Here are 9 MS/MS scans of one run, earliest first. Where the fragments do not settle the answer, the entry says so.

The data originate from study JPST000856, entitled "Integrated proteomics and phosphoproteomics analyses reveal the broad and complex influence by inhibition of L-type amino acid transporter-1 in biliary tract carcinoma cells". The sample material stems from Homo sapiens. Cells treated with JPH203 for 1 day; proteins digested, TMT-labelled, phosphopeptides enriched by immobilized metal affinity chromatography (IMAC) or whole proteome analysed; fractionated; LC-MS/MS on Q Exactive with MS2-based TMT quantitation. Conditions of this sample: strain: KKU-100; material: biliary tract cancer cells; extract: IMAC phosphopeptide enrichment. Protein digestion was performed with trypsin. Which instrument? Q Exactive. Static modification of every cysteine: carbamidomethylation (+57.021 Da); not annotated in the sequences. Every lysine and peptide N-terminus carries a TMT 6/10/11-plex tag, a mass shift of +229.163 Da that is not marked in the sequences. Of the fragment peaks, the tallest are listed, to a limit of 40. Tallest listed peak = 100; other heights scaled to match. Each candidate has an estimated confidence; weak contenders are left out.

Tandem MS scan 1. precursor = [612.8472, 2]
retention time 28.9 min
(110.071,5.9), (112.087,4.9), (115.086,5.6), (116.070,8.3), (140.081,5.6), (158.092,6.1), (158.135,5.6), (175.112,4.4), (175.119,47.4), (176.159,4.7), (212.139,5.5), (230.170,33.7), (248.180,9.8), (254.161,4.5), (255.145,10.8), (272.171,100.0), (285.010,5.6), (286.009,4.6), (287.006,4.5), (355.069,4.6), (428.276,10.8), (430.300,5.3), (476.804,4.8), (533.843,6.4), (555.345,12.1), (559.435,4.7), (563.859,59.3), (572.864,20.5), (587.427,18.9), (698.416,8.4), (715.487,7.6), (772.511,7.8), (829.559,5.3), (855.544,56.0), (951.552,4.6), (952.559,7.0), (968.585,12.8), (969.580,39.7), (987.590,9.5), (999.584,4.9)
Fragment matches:
- 175.119: y1 +R
- 272.171: y2 +P
- 587.427: b1 +K
- 715.487: b3 +AG
- 772.511: b4 +G
- 158.092: y1-NH3
- 254.161: y2-H2O
- 255.145: y2-NH3
- 855.544: b5-H3PO4
- 428.276: b5-H3PO4^2
- 476.804: b6-H3PO4^2
- 559.435: a1
- 563.859: parent-H3PO4^2
- 112.087: R-NH3 immonium
- 230.170: cleaved tag
Candidate peptides: {"KAGGT(ph)PR": "very strong"}
Intensity explained: 64%

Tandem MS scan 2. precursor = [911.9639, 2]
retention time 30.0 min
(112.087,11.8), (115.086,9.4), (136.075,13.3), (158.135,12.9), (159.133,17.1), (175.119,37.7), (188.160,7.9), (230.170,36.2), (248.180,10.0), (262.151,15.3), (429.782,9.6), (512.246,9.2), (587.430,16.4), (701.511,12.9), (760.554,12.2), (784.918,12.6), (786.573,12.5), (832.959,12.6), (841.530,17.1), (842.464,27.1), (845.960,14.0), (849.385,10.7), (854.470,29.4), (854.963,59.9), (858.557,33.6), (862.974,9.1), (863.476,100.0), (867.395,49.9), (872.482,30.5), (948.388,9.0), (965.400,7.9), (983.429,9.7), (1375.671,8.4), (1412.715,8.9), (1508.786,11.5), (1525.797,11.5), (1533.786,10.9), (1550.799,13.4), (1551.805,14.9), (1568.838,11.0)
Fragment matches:
- 175.119: y1 +R
- 262.151: y2 +S
- 512.246: y4 +YS
- 587.430: b1 +K
- 858.557: b3 +RD
- 867.395: y8-H3PO4
- 841.530: b3-NH3
- 862.974: parent-H3PO4^2
- 112.087: R-NH3 immonium
- 136.075: Y immonium
- 230.170: cleaved tag
Candidate peptides: {"KRDSQGT(ph)YSSR": "weak", "KRDS(ph)QGTYSSR": "weak"}

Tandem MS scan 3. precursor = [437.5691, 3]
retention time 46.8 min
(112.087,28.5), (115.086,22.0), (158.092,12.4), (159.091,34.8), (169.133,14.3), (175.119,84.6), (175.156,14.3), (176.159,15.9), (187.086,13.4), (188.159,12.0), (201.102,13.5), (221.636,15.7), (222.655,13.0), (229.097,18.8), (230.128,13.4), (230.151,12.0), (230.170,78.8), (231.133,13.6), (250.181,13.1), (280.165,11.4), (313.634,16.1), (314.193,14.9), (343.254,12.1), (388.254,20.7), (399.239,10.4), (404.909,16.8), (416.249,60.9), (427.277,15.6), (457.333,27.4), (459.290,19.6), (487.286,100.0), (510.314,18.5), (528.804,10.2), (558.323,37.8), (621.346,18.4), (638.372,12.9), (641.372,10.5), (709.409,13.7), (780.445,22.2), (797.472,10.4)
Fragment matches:
- 175.119: y1 +R
- 222.655: y3^2 +IR
- 416.249: b1 +W
- 487.286: b2 +A
- 558.323: b3 +A
- 158.092: y1-NH3
- 314.193: y2-NH3
- 427.277: y3-NH3
- 797.472: y7-H3PO4
- 399.239: y7-H3PO4^2
- 388.254: a1
- 459.290: a2
- 404.909: parent-H3PO4^3
- 112.087: R-NH3 immonium
- 159.091: W immonium
- 230.170: cleaved tag
Candidate peptides: {"WAAQT(ph)IRR": "very strong"}
Intensity explained: 61%

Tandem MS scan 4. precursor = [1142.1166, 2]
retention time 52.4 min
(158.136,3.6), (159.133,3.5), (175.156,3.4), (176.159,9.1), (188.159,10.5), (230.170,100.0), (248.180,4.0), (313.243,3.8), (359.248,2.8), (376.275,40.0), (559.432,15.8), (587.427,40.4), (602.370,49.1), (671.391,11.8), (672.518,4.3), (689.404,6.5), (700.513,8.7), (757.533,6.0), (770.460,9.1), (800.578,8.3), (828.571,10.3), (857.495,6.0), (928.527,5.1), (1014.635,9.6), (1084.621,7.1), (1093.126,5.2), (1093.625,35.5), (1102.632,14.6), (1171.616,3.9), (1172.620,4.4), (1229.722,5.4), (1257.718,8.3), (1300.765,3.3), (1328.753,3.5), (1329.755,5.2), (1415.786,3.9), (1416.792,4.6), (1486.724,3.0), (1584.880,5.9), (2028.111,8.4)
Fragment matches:
- 376.275: y1 +K
- 602.370: y3 +PE
- 587.427: b1 +K
- 700.513: b2 +L
- 757.533: b3 +G
- 828.571: b4 +A
- 1014.635: b6 +GE
- 1257.718: b9 +GGE
- 1328.753: b10 +A
- 1415.786: b11 +S
- 359.248: y1-NH3
- 671.391: y4-H3PO4
- 770.460: y5-H3PO4
- 857.495: y6-H3PO4
- 928.527: y7-H3PO4
- 1171.616: y10-H3PO4
- 559.432: a1
- 672.518: a2
- 800.578: a4
- 1229.722: a9
- 1300.765: a10
- 1093.126: parent-H3PO4^2
- 230.170: cleaved tag
- 1172.620: y10-H3PO4 isotope
- 1329.755: b10 isotope
- 1416.792: b11 isotope
Candidate peptides: {"KLGAGEGGEASVS(ph)PEK": "strong"}
Intensity explained: 76%

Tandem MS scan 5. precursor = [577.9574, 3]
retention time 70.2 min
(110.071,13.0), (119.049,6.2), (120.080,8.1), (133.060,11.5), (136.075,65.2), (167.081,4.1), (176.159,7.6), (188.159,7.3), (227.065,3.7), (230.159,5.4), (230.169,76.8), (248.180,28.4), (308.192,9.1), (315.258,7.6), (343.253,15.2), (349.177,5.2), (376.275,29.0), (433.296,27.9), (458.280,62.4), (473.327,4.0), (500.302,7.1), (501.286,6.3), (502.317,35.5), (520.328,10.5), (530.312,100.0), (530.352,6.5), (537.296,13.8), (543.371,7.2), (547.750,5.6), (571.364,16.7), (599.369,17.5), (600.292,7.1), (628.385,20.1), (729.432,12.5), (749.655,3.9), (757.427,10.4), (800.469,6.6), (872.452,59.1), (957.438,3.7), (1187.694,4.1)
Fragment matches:
- 376.275: y1 +K
- 433.296: y2 +G
- 600.292: y3 +S(ph)
- 349.177: y4^2 +P
- 343.253: b1 +L
- 458.280: b2 +D
- 571.364: b3 +L
- 628.385: b4 +G
- 757.427: b5 +E
- 872.452: b6 +D
- 502.317: y3-H3PO4
- 599.369: y4-H3PO4
- 315.258: a1
- 543.371: a3
- 729.432: a5
- 136.075: Y immonium
- 230.169: cleaved tag
Candidate peptides: {"LDLGEDYPS(ph)GK": "very strong"}
Intensity explained: 63%

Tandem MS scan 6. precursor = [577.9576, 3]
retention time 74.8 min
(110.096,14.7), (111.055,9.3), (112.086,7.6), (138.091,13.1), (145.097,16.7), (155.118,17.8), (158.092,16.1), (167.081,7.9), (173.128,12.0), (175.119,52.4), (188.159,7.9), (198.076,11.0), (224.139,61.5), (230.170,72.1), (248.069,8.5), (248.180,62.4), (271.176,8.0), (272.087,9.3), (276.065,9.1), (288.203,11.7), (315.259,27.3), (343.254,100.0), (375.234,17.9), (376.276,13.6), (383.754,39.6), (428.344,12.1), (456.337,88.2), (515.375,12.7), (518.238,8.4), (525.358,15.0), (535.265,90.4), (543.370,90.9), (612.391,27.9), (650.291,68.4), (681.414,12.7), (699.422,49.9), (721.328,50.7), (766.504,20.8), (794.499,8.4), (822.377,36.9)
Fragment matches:
- 175.119: y1 +R
- 288.203: y2 +L
- 375.234: y3 +S
- 535.265: y4 +C
- 650.291: y5 +D
- 721.328: y6 +A
- 822.377: y7 +T
- 343.254: b1 +L
- 456.337: b2 +L
- 543.370: b3 +S
- 158.092: y1-NH3
- 271.176: y2-NH3
- 518.238: y4-NH3
- 525.358: b3-H2O
- 612.391: b4-H2O
- 699.422: b5-H3PO4
- 315.259: a1
- 428.344: a2
- 515.375: a3
- 248.069: internal CS
- 276.065: internal DC
- 112.086: R-NH3 immonium
- 230.170: cleaved tag
Candidate peptides: {"LLSSS(ph)LTADCSLR": "weak", "LLSS(ph)SLTADCSLR": "weak"}

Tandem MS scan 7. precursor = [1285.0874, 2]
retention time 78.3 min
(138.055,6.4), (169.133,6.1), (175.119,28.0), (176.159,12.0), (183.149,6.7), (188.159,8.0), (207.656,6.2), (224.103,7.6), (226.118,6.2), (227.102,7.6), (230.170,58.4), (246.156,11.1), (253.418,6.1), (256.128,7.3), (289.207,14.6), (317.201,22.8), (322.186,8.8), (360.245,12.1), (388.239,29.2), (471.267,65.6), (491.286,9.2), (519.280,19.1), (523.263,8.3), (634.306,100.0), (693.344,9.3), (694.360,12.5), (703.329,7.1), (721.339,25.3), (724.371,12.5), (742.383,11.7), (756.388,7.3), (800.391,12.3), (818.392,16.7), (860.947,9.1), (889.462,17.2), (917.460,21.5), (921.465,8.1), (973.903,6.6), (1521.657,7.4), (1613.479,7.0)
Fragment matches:
- 175.119: y1 +R
- 246.156: y2 +A
- 471.267: y5 +PGA
- 317.201: b1 +S
- 388.239: b2 +A
- 519.280: b3 +M
- 634.306: b4 +D
- 721.339: b5 +S
- 818.392: b6 +P
- 917.460: b7 +V
- 724.371: y8-H3PO4
- 703.329: b5-H2O
- 289.207: a1
- 360.245: a2
- 491.286: a3
- 693.344: a5
- 889.462: a7
- 226.118: internal PGA
- 227.102: internal PE
- 256.128: internal PAS
- 230.170: cleaved tag
Candidate peptides: {"SAMDSPVPASMFAPEPSS(ph)PGAAR": "moderate", "SAMDSPVPAS(ph)MFAPEPSSPGAAR": "very weak", "SAMDSPVPASMFAPEPS(ph)SPGAAR": "very weak"}

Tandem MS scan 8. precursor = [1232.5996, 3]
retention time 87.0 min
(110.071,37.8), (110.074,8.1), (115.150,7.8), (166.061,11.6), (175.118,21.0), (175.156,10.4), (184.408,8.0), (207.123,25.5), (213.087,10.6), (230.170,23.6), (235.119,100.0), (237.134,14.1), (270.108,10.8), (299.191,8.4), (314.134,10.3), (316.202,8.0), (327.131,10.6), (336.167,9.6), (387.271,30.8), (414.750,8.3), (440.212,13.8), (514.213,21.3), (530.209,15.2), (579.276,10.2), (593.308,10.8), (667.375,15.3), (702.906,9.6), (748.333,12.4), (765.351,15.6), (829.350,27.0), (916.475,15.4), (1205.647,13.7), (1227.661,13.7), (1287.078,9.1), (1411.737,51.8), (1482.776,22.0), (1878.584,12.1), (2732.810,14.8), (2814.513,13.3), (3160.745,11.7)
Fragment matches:
- 175.118: y1 +R
- 387.271: y3 +VI
- 916.475: y8
- 1227.661: y11 +PTL
- 1411.737: y13 +PS
- 1482.776: y14 +A
- 829.350: b4
- 579.276: b3-CH4SO
- 765.351: b4-CH4SO
- 270.108: internal PGD
- 314.134: internal PDT
- 327.131: internal PGDG
- 440.212: internal PGDGL
- 514.213: internal PDTAE
- 530.209: internal PSTED
- 110.071: H immonium
- 230.170: cleaved tag
Candidate peptides: {"S(ph)M(ox)VWPGDGLVPDTAEPHVAPSPTLPSTEDVIR": "weak"}

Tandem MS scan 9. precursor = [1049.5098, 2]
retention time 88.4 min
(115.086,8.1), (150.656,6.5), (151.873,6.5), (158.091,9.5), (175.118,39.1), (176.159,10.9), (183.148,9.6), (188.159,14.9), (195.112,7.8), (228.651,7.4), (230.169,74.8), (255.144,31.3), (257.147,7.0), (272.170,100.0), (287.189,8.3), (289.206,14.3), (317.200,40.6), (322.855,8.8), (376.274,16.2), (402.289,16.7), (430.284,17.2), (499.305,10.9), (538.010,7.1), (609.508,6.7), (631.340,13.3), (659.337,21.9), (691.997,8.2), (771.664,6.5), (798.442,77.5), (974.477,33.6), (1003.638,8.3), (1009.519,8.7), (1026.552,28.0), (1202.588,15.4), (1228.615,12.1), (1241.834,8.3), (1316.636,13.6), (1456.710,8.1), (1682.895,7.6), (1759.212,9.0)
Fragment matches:
- 175.118: y1 +R
- 272.170: y2 +P
- 798.442: y8
- 1026.552: y10 +LD
- 1228.615: y12 +SD
- 317.200: b1 +S
- 430.284: b2 +L
- 158.091: y1-NH3
- 255.144: y2-NH3
- 1009.519: y10-NH3
- 499.305: b3-H3PO4
- 659.337: b4-H3PO4
- 974.477: b7-H3PO4
- 1202.588: b9-H3PO4
- 1316.636: b11-H3PO4
- 289.206: a1
- 402.289: a2
- 230.169: cleaved tag
Candidate peptides: {"SLS(ph)CLSDLDGGVALEPR": "very strong"}
Intensity explained: 74%